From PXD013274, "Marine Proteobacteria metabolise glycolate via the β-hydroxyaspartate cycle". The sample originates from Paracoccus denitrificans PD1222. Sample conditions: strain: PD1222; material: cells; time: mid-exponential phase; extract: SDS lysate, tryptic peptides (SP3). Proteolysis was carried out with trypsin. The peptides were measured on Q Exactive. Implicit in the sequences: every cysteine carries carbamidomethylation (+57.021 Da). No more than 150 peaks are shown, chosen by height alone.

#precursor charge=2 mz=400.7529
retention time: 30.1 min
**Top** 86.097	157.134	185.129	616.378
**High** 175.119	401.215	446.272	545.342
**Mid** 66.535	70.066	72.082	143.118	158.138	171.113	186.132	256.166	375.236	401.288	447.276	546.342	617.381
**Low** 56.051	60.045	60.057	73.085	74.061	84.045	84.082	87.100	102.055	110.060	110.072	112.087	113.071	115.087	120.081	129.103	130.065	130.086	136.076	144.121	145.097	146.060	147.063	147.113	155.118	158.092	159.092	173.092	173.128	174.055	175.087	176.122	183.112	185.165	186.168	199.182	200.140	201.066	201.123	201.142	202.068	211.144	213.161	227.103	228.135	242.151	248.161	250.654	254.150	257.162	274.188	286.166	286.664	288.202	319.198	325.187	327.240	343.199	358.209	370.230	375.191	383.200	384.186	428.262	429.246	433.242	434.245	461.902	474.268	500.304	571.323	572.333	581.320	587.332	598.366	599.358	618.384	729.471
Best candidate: ALAVATVR
Conf.: 99%
PTMs: none
Monoisotopic mass: 799.4916 Da
Precursor error: -0.4 ppm
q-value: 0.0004
Organism: Paracoccus denitrificans
Precursor neutral mass: 799.491 Da
Order taken from the database: A1-L2
Peak identities: 72.082 = immonium V, 73.085 = immonium V iso1, 74.061 = immonium T, 86.097 = immonium L/I, 87.100 = immonium L/I iso1, 112.087 = immonium R-17, 143.118 = internal AV-28, 144.121 = internal AV-28 iso1, 145.097 = internal AT-28, 157.134 = a2, 158.092 = y1-17, 158.138 = a2 iso1, 171.113 = internal AV, 173.092 = internal AT, 173.128 = internal TV-28, 175.119 = y1, 176.122 = y1 iso1, 183.112 = internal TV-18, 185.129 = b2, 186.132 = b2 iso1, 201.123 = internal TV, 242.151 = internal AVA, 256.166 = b3, 257.162 = y2-17, 274.188 = y2, 343.199 = internal AVAT, 358.209 = y3-17, 375.236 = y3, 428.262 = y4-18, 429.246 = y4-17, 446.272 = y4, 447.276 = y4 iso1, 545.342 = y5, 546.342 = y5 iso1, 598.366 = y6-18, 616.378 = y6, 617.381 = y6 iso1, 618.384 = y6 iso2